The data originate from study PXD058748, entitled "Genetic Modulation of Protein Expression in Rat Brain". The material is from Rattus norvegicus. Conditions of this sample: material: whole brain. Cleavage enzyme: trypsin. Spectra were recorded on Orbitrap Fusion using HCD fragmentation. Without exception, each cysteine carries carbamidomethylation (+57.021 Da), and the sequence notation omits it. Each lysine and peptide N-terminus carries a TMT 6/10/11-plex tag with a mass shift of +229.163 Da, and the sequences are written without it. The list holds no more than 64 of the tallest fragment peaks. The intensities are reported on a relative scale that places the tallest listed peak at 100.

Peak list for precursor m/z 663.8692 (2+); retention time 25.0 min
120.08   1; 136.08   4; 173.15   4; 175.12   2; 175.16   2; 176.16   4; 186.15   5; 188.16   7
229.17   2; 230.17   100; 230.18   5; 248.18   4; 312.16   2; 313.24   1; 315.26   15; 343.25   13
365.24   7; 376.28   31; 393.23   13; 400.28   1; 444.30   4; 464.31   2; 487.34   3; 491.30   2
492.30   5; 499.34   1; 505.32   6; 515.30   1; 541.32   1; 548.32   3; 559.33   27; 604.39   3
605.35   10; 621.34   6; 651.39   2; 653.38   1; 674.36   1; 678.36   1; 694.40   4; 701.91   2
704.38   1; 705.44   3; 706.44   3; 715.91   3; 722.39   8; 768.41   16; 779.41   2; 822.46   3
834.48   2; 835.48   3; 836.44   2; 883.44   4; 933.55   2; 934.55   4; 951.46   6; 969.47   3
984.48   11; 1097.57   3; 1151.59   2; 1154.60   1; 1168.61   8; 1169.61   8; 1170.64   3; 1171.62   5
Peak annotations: immonium Y at 136.08, tag ion at 230.17, a1 at 315.26, b1 at 343.25, y1 at 376.28, b2 at 444.30, y2 at 491.30, b3-H2O at 541.32, y3 at 548.32, b3 at 559.33, y4 at 605.35, a4 at 694.40, b4-H2O at 704.38, b4 at 722.39, y5 at 768.41, b5 at 779.41, b6 at 836.44, y6 at 883.44, b7 at 951.46, y7 at 984.48
Peptide: ITDYGGDK 0.99
Formula: C53[13C]8H97N11[15N]2O19 | Monoisotopic mass: 1325.7233 Da | Intensity explained: 63% | Precursor neutral mass: 1325.724 Da